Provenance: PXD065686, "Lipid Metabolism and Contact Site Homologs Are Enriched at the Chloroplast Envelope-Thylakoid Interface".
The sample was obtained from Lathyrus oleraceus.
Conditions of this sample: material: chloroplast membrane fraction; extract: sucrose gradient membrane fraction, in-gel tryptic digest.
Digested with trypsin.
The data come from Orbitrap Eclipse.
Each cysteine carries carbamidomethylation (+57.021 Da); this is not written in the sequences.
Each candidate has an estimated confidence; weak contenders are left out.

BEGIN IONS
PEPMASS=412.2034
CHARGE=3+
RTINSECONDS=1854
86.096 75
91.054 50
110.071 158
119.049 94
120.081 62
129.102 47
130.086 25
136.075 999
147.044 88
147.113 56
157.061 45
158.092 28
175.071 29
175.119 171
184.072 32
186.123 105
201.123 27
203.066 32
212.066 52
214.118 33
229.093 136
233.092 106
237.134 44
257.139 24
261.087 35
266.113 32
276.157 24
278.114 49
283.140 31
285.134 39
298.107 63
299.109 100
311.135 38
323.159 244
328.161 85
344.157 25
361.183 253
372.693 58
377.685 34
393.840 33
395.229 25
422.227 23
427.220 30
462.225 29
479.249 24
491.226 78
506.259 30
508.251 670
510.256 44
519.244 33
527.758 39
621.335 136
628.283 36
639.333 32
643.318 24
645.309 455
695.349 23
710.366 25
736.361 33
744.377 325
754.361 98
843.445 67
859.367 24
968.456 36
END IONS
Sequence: YNNVVHFGER
Confidence in the match: high
Not ruled out: none close
Modifications: none
Chemical formula: C55H79N17O16
Matched intensity: 71%
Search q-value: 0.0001
From protein: Biotin carboxylase (KIW84_070615, A0A9D4VGS8)
Protein positions: 290-299
Protein's organism: Pisum sativum
Observed mass: 1233.588 Da
What each peak is: 175.119 y1, 361.183 y3, 508.251 y4, 645.309 y5, 323.159 y5²⁺, 744.377 y6, 372.693 y6²⁺, 843.445 y7, 422.227 y7²⁺, 479.249 y8²⁺, 278.114 b2, 491.226 b4, 158.092 y1-NH3, 344.157 y3-NH3, 628.283 y5-NH3, 527.758 y9-NH3²⁺, 261.087 b2-NH3, 186.123 int NV-CO, 214.118 int NV, 229.093 int NN, 237.134 int VH, 257.139 int HF-CO, 285.134 int HF, 328.161 int NNV, 110.071 imm(H), 120.081 imm(F), 136.075 imm(Y)